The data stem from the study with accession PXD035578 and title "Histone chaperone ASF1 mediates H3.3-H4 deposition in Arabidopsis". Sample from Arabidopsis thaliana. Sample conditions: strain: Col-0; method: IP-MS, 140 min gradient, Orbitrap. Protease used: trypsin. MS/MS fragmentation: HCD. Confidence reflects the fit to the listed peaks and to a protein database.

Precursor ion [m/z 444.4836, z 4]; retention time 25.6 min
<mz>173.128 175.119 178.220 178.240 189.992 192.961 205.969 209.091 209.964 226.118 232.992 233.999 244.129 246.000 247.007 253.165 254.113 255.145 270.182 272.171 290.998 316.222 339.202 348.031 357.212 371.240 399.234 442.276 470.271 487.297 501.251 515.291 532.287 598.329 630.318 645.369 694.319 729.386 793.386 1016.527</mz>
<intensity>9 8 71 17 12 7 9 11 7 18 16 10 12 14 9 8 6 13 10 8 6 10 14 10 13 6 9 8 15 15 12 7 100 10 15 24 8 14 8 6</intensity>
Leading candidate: LREAQPSSIVDEM(+15.99)RK, 90%
PTMs: oxidation on M13; Precursor error: +0.5 ppm; Matched intensity: 18%; Bond coverage: 5 of 14; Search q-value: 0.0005; Protein match: Eukaryotic translation initiation factor 6-2 (EIF6-2, Q9M060); Organism: Arabidopsis thaliana; Measured neutral mass: 1773.905 Da
Fragment annotation:
  470.271 b(4)
  630.318 y(5)-CH4SO
  729.386 y(6)-CH4SO
  598.329 b(5)
  399.234 b(3)
  793.386 y(6)
  442.276 a(4)
  694.319 y(5)
  253.165 b(2)-NH3
  515.291 y(4)-CH4SO
  371.240 a(3)